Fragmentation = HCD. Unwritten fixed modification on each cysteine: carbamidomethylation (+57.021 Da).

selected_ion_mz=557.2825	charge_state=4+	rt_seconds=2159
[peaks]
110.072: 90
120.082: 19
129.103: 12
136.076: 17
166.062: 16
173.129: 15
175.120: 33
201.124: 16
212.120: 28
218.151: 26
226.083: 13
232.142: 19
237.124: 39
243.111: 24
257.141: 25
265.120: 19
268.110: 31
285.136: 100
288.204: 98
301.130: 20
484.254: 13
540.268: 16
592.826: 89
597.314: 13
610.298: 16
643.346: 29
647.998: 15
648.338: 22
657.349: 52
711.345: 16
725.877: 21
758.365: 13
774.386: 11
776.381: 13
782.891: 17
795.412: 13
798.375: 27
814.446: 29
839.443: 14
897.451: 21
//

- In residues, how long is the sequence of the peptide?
  The peptide is 18 residues long.

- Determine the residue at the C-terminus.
  Arginine, R.

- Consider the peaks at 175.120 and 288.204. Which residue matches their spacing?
  Taking the difference yields 113.084, in agreement with leucine or isoleucine (L/I), residue mass 113.084.

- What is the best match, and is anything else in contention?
  FHTYLNHEGQLSRPEELR [0.99]

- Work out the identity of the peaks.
  175.12 → y1 +R
288.20 → y2 +L
643.35 → y5 +PEE
592.83 → y10 2+
657.35 → y11 2+ +E
725.88 → y12 2+ +H
484.25 → y12 3+
782.89 → y13 2+ +N
839.44 → y14 2+ +L
648.00 → y16 3+ +TY
285.14 → b2 +FH
776.38 → b6
648.34 → y11-H2O 2+
774.39 → y13-NH3 2+
758.37 → b6-H2O
257.14 → a2
173.13 → int(LS-CO)
201.12 → int(LS)
237.12 → int(TY-CO)
265.12 → int(TY)
110.07 → imm(H)
120.08 → imm(F)
136.08 → imm(Y)